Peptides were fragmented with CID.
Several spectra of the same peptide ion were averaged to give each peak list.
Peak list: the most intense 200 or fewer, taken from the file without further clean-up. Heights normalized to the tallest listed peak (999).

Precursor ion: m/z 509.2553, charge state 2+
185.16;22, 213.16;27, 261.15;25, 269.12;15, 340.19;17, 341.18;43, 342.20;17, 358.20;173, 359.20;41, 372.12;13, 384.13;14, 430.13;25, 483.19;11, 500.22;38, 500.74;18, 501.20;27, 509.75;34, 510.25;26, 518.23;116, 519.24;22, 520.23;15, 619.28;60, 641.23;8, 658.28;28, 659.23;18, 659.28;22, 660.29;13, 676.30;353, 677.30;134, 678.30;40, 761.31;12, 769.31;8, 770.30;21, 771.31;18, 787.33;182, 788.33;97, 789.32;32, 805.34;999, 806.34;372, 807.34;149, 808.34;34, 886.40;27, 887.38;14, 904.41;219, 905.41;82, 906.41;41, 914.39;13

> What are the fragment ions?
[(261.15, "y2"), (358.20, "y3"), (518.23, "y4"), (619.28, "y5"), (676.30, "y6"), (805.34, "y7"), (904.41, "y8"), (213.16, "b2"), (342.20, "b3"), (340.19, "y3-H2O"), (341.18, "y3-NH3"), (500.22, "y4-H2O"), (501.20, "y4-NH3"), (658.28, "y6-H2O"), (787.33, "y7-H2O"), (886.40, "y8-H2O"), (887.38, "y8-NH3"), (185.16, "a2"), (500.74, "prec-NH3^2+"), (372.12, "int C[Carbamidomethyl]PN"), (359.20, "y3 isotope"), (519.24, "y4 isotope"), (659.28, "y6-H2O isotope"), (660.29, "y6-H2O 2nd isotope"), (677.30, "y6 isotope"), (678.30, "y6 2nd isotope"), (788.33, "y7-H2O isotope"), (789.32, "y7-H2O 2nd isotope"), (806.34, "y7 isotope"), (807.34, "y7 2nd isotope"), (808.34, "y7 3rd isotope"), (905.41, "y8 isotope"), (906.41, "y8 2nd isotope")]

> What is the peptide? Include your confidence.
LVEGTC[Carbamidomethyl]PNK
Conf.: 99%

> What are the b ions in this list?
b2 and b3.

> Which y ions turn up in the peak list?
y2, y3, y4, y5, y6, y7 and y8.

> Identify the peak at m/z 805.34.
m/z 805.34 is assigned as y7, that is, the last 7 residues (EGTCPNK), charge 1+.